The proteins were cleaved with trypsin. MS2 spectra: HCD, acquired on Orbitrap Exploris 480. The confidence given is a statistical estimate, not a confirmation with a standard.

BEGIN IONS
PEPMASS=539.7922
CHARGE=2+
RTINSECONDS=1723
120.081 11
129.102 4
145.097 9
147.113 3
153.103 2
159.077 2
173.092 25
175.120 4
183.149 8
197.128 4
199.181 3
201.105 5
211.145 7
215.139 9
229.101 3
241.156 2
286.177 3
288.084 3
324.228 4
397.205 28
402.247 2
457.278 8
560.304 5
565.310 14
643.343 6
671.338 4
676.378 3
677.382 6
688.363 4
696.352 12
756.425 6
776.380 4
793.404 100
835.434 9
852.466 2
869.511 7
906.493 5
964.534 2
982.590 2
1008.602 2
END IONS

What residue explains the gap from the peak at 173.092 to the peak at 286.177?
The gap comes to 113.085. The residue that fits is leucine or isoleucine (L/I), residue mass 113.084.

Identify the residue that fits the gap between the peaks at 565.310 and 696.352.
Delta = 131.042; match: methionine (M) (residue mass 131.040).

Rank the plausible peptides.
TAIPMYNLR (0.99)

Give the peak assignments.
175.120: y1
402.247: y3
565.310: y4
696.352: y5
793.404: y6
397.205: y6²⁺
906.493: y7
173.092: b2
286.177: b3
776.380: y6-NH3
145.097: a2
183.149: internal IP-CO
201.105: internal PM-CO
211.145: internal IP
229.101: internal PM

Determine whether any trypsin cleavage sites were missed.
Count: 0.